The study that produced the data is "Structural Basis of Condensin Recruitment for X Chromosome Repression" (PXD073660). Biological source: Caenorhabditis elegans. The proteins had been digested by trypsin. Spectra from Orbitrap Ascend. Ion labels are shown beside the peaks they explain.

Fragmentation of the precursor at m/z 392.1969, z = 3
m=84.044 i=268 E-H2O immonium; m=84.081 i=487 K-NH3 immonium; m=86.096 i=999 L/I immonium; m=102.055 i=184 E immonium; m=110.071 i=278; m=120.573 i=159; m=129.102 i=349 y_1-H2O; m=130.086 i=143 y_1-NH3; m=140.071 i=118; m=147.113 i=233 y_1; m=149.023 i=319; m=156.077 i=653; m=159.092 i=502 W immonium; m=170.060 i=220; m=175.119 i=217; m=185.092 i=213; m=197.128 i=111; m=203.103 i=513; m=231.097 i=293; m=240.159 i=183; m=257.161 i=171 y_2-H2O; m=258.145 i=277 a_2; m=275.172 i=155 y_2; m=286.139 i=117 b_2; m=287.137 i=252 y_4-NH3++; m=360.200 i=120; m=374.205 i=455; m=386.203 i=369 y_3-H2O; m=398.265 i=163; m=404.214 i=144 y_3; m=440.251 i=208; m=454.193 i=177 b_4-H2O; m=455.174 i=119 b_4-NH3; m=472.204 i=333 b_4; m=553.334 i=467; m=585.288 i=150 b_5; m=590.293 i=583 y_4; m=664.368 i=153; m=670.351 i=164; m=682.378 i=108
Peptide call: [+42.0106]-KDEGIWEQK 80% / K[+42.0106]DEGIWEQK 10%
Positional isomers that this scan does not fully resolve.
Protein's organism: Caenorhabditis elegans